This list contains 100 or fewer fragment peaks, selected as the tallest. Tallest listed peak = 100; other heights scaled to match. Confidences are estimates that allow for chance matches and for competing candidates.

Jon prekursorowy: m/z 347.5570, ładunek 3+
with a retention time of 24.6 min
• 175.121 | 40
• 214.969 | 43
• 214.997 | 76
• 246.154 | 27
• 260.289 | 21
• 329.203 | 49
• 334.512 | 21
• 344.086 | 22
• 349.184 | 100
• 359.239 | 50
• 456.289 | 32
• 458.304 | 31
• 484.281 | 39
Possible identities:
#1 VREVVVLAR | 0.99
Mods: none; Precursor error: -1.0 ppm; Explained intensity: 40%; Backbone bonds with an ion: 5 of 8; From protein: 5-methyltetrahydropteroyltriglutamate--homocysteine methyltransferase (metE, P9WK07); Location: 357-365
Peak labels: {"175.121": "y1", "246.154": "y2", "359.239": "y3", "456.289": "a4", "458.304": "y4", "484.281": "b4"}

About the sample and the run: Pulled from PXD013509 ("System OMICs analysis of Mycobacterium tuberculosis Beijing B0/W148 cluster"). The biological source of the sample is Mycobacterium tuberculosis. Proteogenomic and multi-omics characterisation of Mycobacterium tuberculosis strain RUS_B0, a representative of the Beijing B0/W148 cluster, compared with reference strain H37Rv. Label-free proteomics of cultured cells was combined with genome and RNA-seq data to find expression differences, correct gene start sites and identify new genes; the H37Rv proteome came from a separate dataset. Proteins were subjected to digestion with trypsin. Source instrument: Q Exactive.